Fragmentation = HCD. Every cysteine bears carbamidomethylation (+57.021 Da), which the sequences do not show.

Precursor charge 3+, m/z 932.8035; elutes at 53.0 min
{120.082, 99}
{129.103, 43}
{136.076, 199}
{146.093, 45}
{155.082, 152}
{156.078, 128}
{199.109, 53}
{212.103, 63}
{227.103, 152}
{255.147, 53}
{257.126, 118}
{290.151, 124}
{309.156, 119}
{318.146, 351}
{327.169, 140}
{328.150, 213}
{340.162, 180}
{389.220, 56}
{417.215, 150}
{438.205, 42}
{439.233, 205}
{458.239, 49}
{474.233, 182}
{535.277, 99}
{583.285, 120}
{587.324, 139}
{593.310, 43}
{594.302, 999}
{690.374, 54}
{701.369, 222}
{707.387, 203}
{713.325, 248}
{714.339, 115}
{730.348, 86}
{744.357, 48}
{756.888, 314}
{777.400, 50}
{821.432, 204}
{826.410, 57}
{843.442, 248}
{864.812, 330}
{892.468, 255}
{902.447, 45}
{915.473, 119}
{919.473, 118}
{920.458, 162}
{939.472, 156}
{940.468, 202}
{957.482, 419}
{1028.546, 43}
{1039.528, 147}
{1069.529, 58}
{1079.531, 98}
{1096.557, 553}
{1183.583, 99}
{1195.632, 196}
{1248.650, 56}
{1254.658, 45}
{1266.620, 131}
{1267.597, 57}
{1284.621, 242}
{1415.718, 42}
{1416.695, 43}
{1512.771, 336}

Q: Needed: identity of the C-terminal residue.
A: Histidine, written H.

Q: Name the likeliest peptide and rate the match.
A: QQPTQFINPETPGYVGFANLPNQVH, 0.99

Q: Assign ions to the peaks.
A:
156.078,y1
255.147,y2
594.302,y5
707.387,y6
821.432,y7
892.468,y8
1039.528,y9
1096.557,y10
1195.632,y11
1415.718,y13
1512.771,y14
756.888,y14 2+
920.458,y17 2+
257.126,b2
583.285,b5
730.348,b6
843.442,b7
957.482,b8
1183.583,b10
1284.621,b11
1079.531,y10-NH3
438.205,b4-NH3
713.325,b6-NH3
826.410,b7-NH3
939.472,b8-H2O
940.468,b8-NH3
1266.620,b11-H2O
1267.597,b11-NH3
155.082,int. PG
199.109,int. PT
212.103,int. NP
227.103,int. PE
309.156,int. QPT-H2O
318.146,int. PGY
327.169,int. QPT
328.150,int. PET
340.162,int. PNQ
389.220,int. QFI
417.215,int. PGYV
439.233,int. NLPN
474.233,int. PTQF
587.324,int. PTQFI
701.369,int. PTQFIN
120.082,Imm-F
136.076,Imm-Y

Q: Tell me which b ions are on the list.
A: b2, b5, b6, b7, b8, b10 and b11.

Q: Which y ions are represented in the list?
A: y1, y2, y5, y6, y7, y8, y9, y10, y11, y13, y14 and y17.

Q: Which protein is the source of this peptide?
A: Septin-2 (SEPTIN2, Q15019), residues 4 to 28.

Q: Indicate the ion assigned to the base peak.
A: m/z 594.302 is y5: the last 5 residues (PNQVH), charge 1+.